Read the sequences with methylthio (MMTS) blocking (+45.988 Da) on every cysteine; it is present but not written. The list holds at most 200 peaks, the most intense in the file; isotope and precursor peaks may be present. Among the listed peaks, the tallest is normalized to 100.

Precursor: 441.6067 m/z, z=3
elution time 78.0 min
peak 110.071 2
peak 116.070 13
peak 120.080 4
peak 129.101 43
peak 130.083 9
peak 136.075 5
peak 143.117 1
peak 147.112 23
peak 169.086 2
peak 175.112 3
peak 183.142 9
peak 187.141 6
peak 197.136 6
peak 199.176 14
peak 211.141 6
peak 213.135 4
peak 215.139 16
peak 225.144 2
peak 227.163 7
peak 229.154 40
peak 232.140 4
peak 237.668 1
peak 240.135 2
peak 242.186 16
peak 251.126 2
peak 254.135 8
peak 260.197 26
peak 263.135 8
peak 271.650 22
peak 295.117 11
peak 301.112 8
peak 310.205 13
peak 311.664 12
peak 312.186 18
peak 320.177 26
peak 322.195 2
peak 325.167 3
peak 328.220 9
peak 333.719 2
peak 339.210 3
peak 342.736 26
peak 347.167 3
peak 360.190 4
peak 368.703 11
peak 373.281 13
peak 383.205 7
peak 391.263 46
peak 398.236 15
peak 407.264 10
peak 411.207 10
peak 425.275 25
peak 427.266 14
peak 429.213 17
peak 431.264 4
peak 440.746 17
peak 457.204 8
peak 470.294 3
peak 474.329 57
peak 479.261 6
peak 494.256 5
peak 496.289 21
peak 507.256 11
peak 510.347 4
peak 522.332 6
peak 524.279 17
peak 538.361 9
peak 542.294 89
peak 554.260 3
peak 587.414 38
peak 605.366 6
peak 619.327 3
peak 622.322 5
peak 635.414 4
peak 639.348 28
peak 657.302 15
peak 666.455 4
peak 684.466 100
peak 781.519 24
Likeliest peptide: LKANDPPITLIK [confident]
Elemental formula: C61H107N15O17; Mass error: +1.0 ppm; Intensity explained: 71%; Bonds covered: 10 of 11; Species: Heligmosomoides polygyrus; Observed mass: 1321.798 Da; Order not shown by the fragments: A3-N4
Fragment assignments: 129.101 y1-H2O, 147.112 y1, 215.139 IT internal, 229.154 y4-NH3²⁺, 237.668 y4²⁺, 242.186 b2, 260.197 y2, 263.135 b5-NH3²⁺, 271.650 b5²⁺, 301.112 AND internal, 311.664 b6-NH3²⁺, 320.177 b6²⁺, 342.736 y6²⁺, 360.190 b7-NH3²⁺, 368.703 b7²⁺, 373.281 y3, 391.263 y7²⁺, 425.275 PITL internal, 427.266 b4, 429.213 KAND internal, 474.329 y4, 522.332 PPITL internal, 524.279 b5-H2O, 538.361 PITLI internal, 542.294 b5, 587.414 y5, 605.366 y11²⁺, 622.322 b6-NH3, 635.414 PPITLI internal, 639.348 b6, 666.455 y6-H2O, 684.466 y6, 781.519 y7

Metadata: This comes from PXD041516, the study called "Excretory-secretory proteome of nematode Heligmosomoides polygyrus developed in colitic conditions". Organism of origin: Heligmosomoides polygyrus bakeri. Recorded for this sample: material: excretory-secretory products; time: L4 stage (6 days post infection). The peptides result from digestion with trypsin. The measurements were made on LTQ Orbitrap Elite.